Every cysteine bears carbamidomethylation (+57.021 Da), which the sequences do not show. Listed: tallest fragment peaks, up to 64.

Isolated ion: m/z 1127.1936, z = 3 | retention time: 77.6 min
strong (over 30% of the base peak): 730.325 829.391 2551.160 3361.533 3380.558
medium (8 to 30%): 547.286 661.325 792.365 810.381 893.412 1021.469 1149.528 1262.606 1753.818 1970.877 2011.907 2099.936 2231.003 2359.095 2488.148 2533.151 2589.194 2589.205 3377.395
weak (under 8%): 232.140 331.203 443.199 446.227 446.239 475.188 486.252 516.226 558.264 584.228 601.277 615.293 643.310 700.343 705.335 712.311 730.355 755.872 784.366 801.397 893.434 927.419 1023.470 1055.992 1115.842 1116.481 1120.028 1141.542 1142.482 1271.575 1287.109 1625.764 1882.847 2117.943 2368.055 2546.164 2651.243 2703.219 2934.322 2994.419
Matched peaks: y2 at 232.140; y3 at 331.203; y4 at 446.239; b5 at 486.252; y5 at 547.286; b6 at 615.293; y6-18 at 643.310; y6 at 661.325; y12(2+) at 705.335; b7-18 at 712.311; b7 at 730.325; y13(2+) at 755.872; y7 at 792.365; a8 at 801.397; b8 at 829.391; y8 at 893.412; y9 at 1021.469; y19(2+) at 1120.028; b11 at 1141.542; y10 at 1149.528; y11 at 1262.606; y14 at 1625.764; y15 at 1753.818; y16 at 1882.847; b18 at 1970.877; b19-18 at 2099.936; b19 at 2117.943; b20 at 2231.003; b21 at 2359.095; y22-18 at 2533.151; y22 at 2551.160; b26 at 2934.322
First choice: VTGEVEDVPSQEVQEQDTFLQQTMNTDVGR
How sure: secure, 99%
Mods: none; Formula: C140H223N39O56S; Precursor mass error: +2.0 ppm; Bonds covered: 20 of 29; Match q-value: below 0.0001; Observed mass: 3378.559 Da

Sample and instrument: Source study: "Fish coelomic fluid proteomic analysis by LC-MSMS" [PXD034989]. The proteins had been digested by trypsin. The instrument was timsTOF Pro.